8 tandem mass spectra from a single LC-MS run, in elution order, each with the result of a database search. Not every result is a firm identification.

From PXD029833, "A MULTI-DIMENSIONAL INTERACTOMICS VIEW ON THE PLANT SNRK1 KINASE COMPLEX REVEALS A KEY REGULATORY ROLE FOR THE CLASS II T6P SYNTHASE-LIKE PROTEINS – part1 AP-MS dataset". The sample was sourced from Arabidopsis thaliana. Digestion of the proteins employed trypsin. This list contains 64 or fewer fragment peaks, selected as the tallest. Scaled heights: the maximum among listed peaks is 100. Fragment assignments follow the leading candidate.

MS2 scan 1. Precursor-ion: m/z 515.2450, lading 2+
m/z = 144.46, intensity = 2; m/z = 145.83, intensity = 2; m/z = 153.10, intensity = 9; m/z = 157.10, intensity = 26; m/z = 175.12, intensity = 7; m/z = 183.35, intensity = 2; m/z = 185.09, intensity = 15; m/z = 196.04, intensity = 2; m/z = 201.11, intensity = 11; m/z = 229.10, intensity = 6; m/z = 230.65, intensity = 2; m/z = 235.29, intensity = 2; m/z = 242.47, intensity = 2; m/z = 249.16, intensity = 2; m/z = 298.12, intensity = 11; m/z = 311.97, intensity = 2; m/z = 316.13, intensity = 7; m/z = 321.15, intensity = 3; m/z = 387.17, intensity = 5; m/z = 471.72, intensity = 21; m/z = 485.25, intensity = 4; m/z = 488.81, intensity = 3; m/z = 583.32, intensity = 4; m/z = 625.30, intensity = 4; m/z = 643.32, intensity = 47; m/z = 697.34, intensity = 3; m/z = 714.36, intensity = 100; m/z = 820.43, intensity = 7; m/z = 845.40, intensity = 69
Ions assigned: 175.12 [y1 +R], 485.25 [y3 +FY], 643.32 [y5 +GT], 714.36 [y6 +A], 845.40 [y7 +M], 471.72 [y8 2+ +P], 185.09 [b2 +SP], 316.13 [b3 +M], 387.17 [b4 +A], 321.15 [y2-NH3], 625.30 [y5-H2O], 298.12 [b3-H2O], 157.10 [a2], 201.11 [int PM-CO], 229.10 [int PM]
Suggested sequence: SPMAGTFYR
ID confidence: high, 99%
Modifications: none | Cleavages seen: 6 of 8 | Order not fixed by the main ion series: G5-T6, F7-Y8

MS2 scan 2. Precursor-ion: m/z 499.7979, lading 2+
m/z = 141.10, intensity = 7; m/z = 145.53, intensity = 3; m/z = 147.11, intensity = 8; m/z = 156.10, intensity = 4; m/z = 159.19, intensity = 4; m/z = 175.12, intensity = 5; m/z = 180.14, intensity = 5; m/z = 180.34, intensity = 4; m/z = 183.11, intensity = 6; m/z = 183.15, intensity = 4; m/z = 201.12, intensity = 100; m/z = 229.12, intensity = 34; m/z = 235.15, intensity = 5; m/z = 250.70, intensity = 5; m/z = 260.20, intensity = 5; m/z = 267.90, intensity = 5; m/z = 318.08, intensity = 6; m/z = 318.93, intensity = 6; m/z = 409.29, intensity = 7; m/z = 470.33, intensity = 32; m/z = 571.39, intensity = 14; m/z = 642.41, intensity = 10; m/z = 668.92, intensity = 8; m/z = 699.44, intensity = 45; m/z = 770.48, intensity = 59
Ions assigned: 147.11 [y1 +K], 260.20 [y2 +L], 470.33 [y4 +PL], 571.39 [y5 +T], 642.41 [y6 +A], 699.44 [y7 +G], 770.48 [y8 +A], 229.12 [b2 +DL], 201.12 [a2]
Suggested sequence: DLAGATPLLK
ID confidence: high, 99%
Modifications: none | Cleavages seen: 7 of 9 | Order not fixed by the main ion series: D1-L2, P7-L8

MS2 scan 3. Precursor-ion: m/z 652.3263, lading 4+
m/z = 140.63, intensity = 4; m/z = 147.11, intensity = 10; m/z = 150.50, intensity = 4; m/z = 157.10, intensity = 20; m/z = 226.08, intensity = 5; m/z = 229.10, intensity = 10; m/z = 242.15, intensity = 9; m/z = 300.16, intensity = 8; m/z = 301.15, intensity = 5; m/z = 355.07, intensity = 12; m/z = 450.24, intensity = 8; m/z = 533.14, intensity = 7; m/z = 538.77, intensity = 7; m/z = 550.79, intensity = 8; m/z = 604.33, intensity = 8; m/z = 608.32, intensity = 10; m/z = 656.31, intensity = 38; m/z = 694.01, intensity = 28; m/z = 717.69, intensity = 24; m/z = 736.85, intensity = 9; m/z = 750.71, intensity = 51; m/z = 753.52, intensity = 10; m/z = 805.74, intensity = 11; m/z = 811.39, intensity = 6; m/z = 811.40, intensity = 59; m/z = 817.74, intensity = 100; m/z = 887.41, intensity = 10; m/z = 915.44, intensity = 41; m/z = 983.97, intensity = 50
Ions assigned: 147.11 [y1 +K], 550.79 [y9 2+], 736.85 [y12 2+ +QED], 915.44 [y16 2+], 983.97 [y17 2+ +H], 656.31 [y17 3+], 694.01 [y18 3+ +I], 717.69 [y19 3+ +A], 750.71 [y20 3+ +V], 157.10 [b2 +GV], 450.24 [y4-H2O], 242.15 [int AVA], 300.16 [int VEA]
Suggested sequence: GVEAVAIHGGKDQEDREYAISSFK
ID confidence: fairly high, 90%
Modifications: none | Cleavages seen: 9 of 23 | Order not fixed by the main ion series: G1-V2, E3-A4, G9-D12, Q13-D15, R16-F23

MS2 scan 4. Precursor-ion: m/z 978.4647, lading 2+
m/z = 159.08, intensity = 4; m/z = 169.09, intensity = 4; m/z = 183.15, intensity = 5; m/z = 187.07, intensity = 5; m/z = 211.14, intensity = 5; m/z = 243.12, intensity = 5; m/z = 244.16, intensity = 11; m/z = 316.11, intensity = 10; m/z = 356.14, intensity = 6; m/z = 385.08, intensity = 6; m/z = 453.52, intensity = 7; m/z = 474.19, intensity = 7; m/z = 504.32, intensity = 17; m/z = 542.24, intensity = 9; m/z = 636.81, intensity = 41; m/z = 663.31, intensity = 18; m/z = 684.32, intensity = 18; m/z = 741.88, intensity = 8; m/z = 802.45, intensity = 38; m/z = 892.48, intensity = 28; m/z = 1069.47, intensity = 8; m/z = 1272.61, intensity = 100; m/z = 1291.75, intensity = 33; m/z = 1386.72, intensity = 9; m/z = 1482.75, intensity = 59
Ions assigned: 504.32 [y4], 802.45 [y7 +PSN], 1272.61 [y11], 636.81 [y11 2+], 1482.75 [y13 +PL], 741.88 [y13 2+], 159.08 [b2 +SA], 474.19 [b5 +GEE], 684.32 [b7 +PL], 183.15 [int PL-CO], 187.07 [int GE], 211.14 [int PL], 316.11 [int GEE]
Suggested sequence: SAGEEPLPEEDPSNPIFK
ID confidence: fairly high, 90%
Modifications: none | Cleavages seen: 5 of 17 | Order not fixed by the main ion series: S1-A2, G3-E5, P6-L7, P8-D11, P12-N14, P15-K18

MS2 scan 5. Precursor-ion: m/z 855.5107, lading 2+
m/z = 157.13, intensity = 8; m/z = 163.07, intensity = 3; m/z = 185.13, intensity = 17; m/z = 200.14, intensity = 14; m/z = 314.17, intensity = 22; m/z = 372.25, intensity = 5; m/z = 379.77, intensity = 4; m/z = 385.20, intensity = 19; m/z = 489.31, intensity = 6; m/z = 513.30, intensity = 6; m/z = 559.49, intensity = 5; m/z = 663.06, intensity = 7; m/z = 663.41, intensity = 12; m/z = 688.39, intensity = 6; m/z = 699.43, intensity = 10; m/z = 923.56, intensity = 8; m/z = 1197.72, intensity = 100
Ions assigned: 489.31 [y4], 688.39 [y6 +QA], 1197.72 [y11], 663.41 [y12 2+ +K], 185.13 [b2 +LA], 314.17 [b3 +E], 385.20 [b4 +A], 513.30 [b5 +K], 923.56 [b9], 157.13 [a2], 200.14 [int AK]
Suggested sequence: LAEAKPSLLVQATQLK
ID confidence: fairly high, 90%
Modifications: none | Cleavages seen: 7 of 15 | Source protein: DEAD-box ATP-dependent RNA helicase 35 (RH35, Q9LU46) | Protein positions: 47-62 | Order not fixed by the main ion series: L1-A2, P6-L9, Q11-A12, T13-K16

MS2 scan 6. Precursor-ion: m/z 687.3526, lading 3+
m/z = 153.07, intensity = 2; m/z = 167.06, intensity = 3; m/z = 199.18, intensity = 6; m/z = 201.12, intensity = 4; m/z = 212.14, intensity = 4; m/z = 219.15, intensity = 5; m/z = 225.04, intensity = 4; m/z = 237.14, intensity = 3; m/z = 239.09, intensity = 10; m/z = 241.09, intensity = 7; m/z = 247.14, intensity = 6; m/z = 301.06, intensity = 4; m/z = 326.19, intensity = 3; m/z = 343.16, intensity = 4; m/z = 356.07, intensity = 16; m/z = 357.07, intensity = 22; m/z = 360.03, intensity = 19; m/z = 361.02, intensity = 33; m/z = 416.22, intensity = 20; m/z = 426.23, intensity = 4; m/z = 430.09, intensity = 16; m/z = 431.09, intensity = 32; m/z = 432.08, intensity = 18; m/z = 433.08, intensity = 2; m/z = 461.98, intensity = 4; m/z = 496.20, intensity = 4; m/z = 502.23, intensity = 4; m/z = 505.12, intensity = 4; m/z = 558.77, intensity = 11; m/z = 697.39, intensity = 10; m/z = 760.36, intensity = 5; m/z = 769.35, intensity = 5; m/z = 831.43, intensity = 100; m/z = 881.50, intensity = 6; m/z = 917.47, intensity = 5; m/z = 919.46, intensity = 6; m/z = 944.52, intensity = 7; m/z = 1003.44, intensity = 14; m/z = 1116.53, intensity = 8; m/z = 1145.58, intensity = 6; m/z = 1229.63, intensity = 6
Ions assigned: 831.43 [y8], 416.22 [y8 2+], 944.52 [y9 +I], 760.36 [b7], 1003.44 [b9 +DQ], 502.23 [b9 2+], 1116.53 [b10 +L], 558.77 [b10 2+], 1229.63 [b11 +I]
Suggested sequence: KGEGM(+15.99)QLDQLIPNASLSSR
ID confidence: low, 60%
Alternatives: something else (low, 40%)

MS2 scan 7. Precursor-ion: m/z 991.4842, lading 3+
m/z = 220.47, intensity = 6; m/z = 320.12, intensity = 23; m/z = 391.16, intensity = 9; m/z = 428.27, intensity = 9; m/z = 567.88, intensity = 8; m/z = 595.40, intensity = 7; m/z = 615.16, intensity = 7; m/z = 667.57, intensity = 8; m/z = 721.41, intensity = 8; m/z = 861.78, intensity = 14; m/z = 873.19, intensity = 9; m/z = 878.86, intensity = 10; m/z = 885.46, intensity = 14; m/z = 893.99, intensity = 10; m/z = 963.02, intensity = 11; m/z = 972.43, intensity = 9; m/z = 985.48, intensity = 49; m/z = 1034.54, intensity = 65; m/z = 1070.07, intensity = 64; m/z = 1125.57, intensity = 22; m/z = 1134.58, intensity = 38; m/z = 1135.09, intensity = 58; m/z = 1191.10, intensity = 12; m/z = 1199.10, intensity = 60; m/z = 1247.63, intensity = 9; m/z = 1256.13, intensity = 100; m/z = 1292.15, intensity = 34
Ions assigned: 428.27 [y3 +RPR], 721.41 [y12 2+], 893.99 [y15 2+ +LTM], 1034.54 [y18 2+ +GSH], 1070.07 [y19 2+ +A], 1134.58 [y20 2+ +E], 1199.10 [y21 2+ +E], 1256.13 [y22 2+ +N], 320.12 [b3 +FGD], 391.16 [b4 +A], 885.46 [y15-NH3 2+], 1125.57 [y20-H2O 2+], 1247.63 [y22-NH3 2+], 985.48 [parent-H2O 3+], 1135.09 [y20 2+ isotope]
Suggested sequence: FGDAANEEAGSHLTMVSTEEILLERPR
ID confidence: fairly high, 90%
Modifications: none | Cleavages seen: 10 of 26 | Order not fixed by the main ion series: F1-D3, G10-H12, L13-M15, V16-E24, R25-R27

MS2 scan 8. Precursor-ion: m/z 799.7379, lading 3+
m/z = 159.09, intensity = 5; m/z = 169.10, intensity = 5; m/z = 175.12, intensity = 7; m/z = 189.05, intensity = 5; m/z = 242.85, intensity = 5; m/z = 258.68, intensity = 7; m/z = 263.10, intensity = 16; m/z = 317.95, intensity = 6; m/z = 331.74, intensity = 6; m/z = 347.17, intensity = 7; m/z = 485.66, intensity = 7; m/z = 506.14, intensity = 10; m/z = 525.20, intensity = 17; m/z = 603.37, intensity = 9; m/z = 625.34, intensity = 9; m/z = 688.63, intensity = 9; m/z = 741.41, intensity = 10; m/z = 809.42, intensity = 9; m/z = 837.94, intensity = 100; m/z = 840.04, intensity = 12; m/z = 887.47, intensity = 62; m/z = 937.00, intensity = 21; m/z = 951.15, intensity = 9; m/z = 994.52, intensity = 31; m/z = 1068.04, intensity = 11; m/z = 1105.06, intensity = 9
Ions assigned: 175.12 [y1 +R], 809.42 [y13 2+], 837.94 [y14 2+ +G], 887.47 [y15 2+ +V], 937.00 [y16 2+ +V], 994.52 [y17 2+ +D], 1068.04 [y18 2+ +F], 263.10 [b2 +FD], 525.20 [b4 +FD]
Suggested sequence: FDFDVVGHYSRPEVFSLNIR
ID confidence: fairly high, 90%
Modifications: none | Cleavages seen: 7 of 19 | Order not fixed by the main ion series: F1-D2, H8-I19